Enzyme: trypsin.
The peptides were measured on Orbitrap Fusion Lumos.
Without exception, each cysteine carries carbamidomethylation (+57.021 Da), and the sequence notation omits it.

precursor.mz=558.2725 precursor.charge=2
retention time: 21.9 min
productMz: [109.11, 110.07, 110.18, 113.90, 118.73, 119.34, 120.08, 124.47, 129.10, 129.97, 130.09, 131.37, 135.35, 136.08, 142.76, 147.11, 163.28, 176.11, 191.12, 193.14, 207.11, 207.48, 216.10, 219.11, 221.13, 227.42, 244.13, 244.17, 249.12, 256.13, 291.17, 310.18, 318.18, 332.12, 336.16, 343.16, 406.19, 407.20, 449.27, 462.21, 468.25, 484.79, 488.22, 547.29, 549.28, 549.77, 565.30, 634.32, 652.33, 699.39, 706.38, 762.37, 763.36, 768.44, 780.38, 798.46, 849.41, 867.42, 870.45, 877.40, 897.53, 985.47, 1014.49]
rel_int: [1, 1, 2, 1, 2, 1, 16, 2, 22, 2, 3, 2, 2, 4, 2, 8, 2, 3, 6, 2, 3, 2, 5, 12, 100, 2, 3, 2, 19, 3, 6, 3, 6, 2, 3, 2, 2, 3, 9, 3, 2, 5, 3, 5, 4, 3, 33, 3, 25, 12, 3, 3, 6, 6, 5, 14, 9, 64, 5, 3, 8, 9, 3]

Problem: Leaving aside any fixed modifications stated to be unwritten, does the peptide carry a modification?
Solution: Nope.

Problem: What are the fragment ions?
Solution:
immonium F: 120.08
y1-H2O: 129.10
y1-NH3: 130.09
immonium Y: 136.08
y1: 147.11
internal-SQ: 216.10
a2: 221.13
b2: 249.12
internal-PGT: 256.13
y2: 310.18
b3: 336.16
internal-SPGT: 343.16
y4: 468.25
y5-H2O: 547.29
y5: 565.30
y6-H2O: 634.32
y6: 652.33
y7-H2O: 762.37
y7-NH3: 763.36
y7: 780.38
y8-H2O: 849.41
y8: 867.42
y9: 1014.49

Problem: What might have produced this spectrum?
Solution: TFSQSPGTYK (prob. 0.99)

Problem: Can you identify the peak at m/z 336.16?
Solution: Ion b3 is the peak at m/z 336.16: the first 3 residues (TFS), charge 1+.

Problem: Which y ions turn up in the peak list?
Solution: y1, y2, y4, y5, y6, y7, y8 and y9.